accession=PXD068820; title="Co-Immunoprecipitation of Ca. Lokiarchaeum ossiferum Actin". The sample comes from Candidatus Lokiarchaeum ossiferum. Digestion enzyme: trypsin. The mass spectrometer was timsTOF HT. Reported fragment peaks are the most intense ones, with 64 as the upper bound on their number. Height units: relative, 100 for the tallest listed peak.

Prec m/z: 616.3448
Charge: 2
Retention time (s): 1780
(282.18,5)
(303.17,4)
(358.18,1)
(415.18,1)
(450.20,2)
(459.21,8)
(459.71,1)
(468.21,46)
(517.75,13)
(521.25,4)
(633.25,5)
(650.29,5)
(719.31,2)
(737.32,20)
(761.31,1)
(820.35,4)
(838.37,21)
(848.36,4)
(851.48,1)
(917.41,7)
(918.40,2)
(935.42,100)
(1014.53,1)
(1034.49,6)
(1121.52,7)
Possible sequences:
1. RAPAEAIAAYAK [toss-up]
Observed mass: 1230.675 Da
Assignments:
851.48: b9
1014.53: b10